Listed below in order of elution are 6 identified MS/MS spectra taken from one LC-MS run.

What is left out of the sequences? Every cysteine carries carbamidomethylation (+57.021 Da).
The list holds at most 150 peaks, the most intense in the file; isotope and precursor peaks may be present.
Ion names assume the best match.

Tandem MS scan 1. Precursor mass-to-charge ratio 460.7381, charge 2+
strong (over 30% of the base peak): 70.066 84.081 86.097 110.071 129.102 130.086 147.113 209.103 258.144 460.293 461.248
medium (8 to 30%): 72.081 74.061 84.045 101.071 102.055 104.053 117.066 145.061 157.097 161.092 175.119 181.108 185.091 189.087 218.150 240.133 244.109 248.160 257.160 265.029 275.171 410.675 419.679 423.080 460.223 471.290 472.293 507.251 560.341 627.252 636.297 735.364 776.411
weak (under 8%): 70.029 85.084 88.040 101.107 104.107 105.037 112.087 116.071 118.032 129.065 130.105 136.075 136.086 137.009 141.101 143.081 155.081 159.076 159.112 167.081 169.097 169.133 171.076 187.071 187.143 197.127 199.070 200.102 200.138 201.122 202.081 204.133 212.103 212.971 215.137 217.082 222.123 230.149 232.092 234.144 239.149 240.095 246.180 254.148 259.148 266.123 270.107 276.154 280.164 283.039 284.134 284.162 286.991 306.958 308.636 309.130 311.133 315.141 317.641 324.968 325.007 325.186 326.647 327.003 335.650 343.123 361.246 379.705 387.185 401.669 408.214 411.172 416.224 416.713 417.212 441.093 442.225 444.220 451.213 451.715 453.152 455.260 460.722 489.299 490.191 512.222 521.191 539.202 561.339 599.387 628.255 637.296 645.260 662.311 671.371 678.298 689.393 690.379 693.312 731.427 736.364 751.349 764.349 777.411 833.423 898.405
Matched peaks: 74.061 imm T, 84.045 imm E-H2O, 84.081 imm K-NH3, 85.084 imm K-NH3 iso1, 86.097 imm L/I, 101.071 imm Q, 101.107 imm K, 102.055 imm E, 117.066 a2, 129.102 y1-H2O, 130.086 y1-NH3, 130.105 y1-H2O iso1, 145.061 b2, 147.113 y1, 230.149 y2-H2O, 232.092 b3, 248.160 y2, 343.123 b4-H2O, 361.246 y3, 379.705 y7-H2O++, 408.214 y8-H2O++, 442.225 internal EAQI, 471.290 y4-H2O, 489.299 y4, 560.341 y5, 561.339 y5 iso1, 671.371 y6-H2O, 689.393 y6, 776.411 y7, 777.411 y7 iso1, 833.423 y8
Putative peptide: SGSEAQITK
Reliability: high, 99%
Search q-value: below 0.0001

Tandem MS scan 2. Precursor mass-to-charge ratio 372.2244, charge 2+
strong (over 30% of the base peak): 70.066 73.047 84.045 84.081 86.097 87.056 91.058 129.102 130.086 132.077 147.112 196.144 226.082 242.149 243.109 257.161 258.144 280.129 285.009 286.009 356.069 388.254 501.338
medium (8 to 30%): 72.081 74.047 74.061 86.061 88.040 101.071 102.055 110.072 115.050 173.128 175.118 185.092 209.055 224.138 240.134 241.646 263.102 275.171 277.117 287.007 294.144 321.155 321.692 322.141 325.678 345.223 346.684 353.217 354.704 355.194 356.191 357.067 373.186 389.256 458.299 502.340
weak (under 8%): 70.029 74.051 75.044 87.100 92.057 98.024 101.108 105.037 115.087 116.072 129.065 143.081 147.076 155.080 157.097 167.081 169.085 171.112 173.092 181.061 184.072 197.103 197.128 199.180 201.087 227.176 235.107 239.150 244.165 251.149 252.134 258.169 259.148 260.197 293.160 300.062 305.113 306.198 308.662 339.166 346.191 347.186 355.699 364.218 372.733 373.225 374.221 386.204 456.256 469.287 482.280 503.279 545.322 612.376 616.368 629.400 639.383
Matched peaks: 84.045 imm Q-NH3, 84.081 imm K-NH3, 86.097 imm L/I, 87.056 a1, 87.100 imm L/I iso1, 101.071 imm Q, 101.108 imm K, 129.102 y1-H2O, 130.086 y1-NH3, 147.112 y1, 226.082 b2-NH3, 242.149 internal IGA, 243.109 b2, 260.197 y2, 339.166 b3-NH3, 356.191 b3, 388.254 y4, 389.256 y4 iso1, 501.338 y5, 502.340 y5 iso1, 612.376 y6-NH3, 629.400 y6
Putative peptide: NQIGAIK
Reliability: fairly high, 95%
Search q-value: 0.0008

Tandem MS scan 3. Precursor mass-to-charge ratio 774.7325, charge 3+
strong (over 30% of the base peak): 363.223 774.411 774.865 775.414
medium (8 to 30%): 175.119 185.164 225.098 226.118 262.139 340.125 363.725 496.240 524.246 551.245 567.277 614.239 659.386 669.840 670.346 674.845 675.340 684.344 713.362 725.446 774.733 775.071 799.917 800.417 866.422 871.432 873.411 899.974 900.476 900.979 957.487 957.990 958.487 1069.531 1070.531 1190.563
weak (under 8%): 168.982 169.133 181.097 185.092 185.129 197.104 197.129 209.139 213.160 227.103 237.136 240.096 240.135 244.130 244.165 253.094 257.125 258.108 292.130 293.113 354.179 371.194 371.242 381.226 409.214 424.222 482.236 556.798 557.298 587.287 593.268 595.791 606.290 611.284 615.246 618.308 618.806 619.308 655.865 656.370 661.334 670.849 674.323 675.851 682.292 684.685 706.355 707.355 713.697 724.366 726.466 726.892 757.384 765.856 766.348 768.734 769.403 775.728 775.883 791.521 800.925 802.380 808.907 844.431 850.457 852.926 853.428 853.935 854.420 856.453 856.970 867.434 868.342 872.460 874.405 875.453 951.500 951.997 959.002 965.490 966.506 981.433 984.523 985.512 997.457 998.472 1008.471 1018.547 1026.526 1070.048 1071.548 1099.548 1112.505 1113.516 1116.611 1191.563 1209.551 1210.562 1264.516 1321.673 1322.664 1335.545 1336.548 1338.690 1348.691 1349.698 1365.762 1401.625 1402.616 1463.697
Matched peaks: 175.119 y1, 185.129 b2, 244.165 a3, 340.125 internal SHD, 363.223 y6++, 363.725 y6++ iso1, 371.242 y3, 381.226 a4, 409.214 b4, 524.246 b5, 556.798 y10++, 557.298 y10++ iso1, 593.268 b6-H2O, 611.284 b6, 614.239 internal PESGQD, 615.246 internal PESGQD iso1, 661.334 y12-NH3++, 669.840 y12++, 670.346 y12++ iso1, 670.849 y12++ iso2, 684.344 y18+++, 706.355 b7-H2O, 707.355 b7-H2O iso1, 713.362 y19+++, 713.697 y19+++ iso1, 724.366 b7, 725.446 y6, 768.734 precursor-H2O+++, 774.733 precursor+++, 775.071 precursor+++ iso1, 799.917 y14++, 800.417 y14++ iso1, 800.925 y14++ iso2, 856.453 y15++, 871.432 b8, 899.974 y16++, 900.476 y16++ iso1, 900.979 y16++ iso2, 951.500 y8-NH3, 957.487 y17++, 957.990 y17++ iso1, 958.487 y17++ iso2, 966.506 b9-H2O, 984.523 b9, 1069.531 y19++, 1321.673 y12-NH3, 1338.690 y12
Putative peptide: ALSHDSIFIPESGQDPTRPVR
Reliability: high, 99%
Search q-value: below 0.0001

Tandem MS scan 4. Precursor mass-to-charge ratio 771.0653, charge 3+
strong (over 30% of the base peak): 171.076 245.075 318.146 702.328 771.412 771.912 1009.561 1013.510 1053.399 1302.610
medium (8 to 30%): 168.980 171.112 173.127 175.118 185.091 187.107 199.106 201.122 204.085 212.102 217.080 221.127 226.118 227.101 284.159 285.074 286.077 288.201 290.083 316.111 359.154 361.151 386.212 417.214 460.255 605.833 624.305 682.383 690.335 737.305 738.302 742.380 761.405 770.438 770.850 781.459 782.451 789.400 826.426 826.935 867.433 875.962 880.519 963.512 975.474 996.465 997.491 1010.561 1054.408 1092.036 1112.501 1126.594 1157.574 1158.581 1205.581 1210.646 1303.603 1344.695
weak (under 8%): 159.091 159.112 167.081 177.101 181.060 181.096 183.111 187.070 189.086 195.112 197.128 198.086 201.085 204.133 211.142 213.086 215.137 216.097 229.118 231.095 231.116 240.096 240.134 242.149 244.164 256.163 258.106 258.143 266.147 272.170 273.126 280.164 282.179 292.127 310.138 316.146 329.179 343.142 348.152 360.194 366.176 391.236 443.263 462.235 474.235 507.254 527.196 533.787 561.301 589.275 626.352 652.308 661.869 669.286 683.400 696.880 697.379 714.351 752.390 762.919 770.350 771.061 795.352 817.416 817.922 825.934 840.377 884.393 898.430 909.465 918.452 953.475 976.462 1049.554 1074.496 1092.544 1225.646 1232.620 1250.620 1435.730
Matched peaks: 175.118 y1, 288.201 y2, 391.236 b7++, 561.301 y5, 682.383 b6, 690.335 y6, 697.379 b13++, 771.061 precursor+++, 781.459 b7, 789.400 y7, 867.433 b16-NH3++, 875.962 b16++, 880.519 b8, 918.452 y8, 975.474 y9, 1009.561 b9, 1010.561 b9 iso1, 1205.581 y11, 1302.610 y12, 1303.603 y12 iso1
Putative peptide: DRLPSIVVEPTEGEVESGELR
Reliability: high, 99%
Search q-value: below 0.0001

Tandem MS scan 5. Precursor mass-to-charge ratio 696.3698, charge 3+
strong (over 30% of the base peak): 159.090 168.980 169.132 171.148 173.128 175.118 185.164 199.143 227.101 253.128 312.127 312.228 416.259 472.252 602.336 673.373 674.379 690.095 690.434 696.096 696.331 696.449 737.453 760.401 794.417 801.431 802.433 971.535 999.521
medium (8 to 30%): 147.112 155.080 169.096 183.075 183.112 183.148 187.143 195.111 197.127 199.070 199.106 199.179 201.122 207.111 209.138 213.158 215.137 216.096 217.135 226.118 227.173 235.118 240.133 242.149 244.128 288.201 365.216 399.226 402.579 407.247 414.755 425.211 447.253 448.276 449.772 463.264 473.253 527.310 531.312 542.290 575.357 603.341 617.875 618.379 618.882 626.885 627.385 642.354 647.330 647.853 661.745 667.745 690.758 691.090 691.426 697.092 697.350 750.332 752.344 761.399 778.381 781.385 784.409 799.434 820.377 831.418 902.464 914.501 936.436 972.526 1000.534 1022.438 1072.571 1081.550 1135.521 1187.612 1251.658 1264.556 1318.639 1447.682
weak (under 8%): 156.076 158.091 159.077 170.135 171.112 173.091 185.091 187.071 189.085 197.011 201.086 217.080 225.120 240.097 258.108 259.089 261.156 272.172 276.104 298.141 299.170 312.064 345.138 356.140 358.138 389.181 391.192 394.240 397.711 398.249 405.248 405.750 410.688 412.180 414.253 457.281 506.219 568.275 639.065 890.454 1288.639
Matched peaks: 158.091 y1-NH3, 159.090 imm W, 171.148 a2, 175.118 y1, 199.143 b2, 288.201 y2, 299.170 internal GLQ, 312.228 b3, 345.138 internal SQE, 398.249 y3-H2O, 416.259 y3, 602.336 y4, 603.341 y4 iso1, 673.373 y5, 674.379 y5 iso1, 784.409 y6-NH3, 801.431 y6, 802.433 y6 iso1, 971.535 y8, 1072.571 y9, 1187.612 y10, 1318.639 y11, 1447.682 y12
Putative peptide: VVLLSQEMDTGLQAWQLR
Reliability: high, 99%
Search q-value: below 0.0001

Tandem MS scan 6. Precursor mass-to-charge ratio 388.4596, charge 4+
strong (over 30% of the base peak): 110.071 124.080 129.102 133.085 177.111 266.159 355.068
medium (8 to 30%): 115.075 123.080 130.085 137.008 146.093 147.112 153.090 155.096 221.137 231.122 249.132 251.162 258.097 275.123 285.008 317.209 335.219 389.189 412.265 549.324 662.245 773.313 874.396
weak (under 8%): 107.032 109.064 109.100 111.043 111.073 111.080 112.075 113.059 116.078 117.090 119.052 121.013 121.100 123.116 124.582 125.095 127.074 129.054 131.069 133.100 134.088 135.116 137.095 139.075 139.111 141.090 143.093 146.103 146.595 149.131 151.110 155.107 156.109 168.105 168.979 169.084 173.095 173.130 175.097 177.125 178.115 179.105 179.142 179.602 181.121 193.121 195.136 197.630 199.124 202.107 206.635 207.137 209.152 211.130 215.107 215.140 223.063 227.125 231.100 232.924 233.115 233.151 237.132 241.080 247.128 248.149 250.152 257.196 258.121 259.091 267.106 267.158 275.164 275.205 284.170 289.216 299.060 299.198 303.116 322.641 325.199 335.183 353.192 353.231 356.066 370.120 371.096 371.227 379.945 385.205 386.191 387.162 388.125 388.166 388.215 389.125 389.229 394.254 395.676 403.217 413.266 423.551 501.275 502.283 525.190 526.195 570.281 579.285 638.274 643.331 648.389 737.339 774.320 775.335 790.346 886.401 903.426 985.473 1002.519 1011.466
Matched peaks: 110.071 imm H, 111.073 imm H iso1, 129.102 y1-H2O, 130.085 y1-NH3, 147.112 y1, 206.635 y3++, 207.137 y3++ iso1, 248.149 b2-H2O, 249.132 b2-NH3, 257.196 y2-H2O, 258.121 b4-NH3++, 266.159 b2, 275.164 y4++, 275.205 y2, 322.641 b5-NH3++, 385.205 b3-H2O, 386.191 b3-NH3, 394.254 y3-H2O, 395.676 b6++, 403.217 b3, 412.265 y3, 413.266 y3 iso1, 501.275 y8-H2O++, 502.283 internal VHHK, 525.190 internal HEEE, 526.195 internal HEEE iso1, 549.324 y4, 570.281 b9++, 643.331 y10++, 648.389 y5, 773.313 b6-NH3, 774.320 b6-NH3 iso1, 790.346 b6, 886.401 b7-NH3, 903.426 b7, 985.473 b8-NH3, 1002.519 y8-NH3
Putative peptide: KHHEEEIVHHKK
Reliability: high, 99%
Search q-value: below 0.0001

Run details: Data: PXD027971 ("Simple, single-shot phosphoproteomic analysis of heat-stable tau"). Species in the dataset: Macaca mulatta and Rattus norvegicus. Conditions of this sample: material: dorsolateral prefrontal cortex; time: 15.5 years of age; age group: young; extract: heat-stable fraction, total lysate (unenriched). Cleaved with trypsin. Mass spectrometer used: Q Exactive.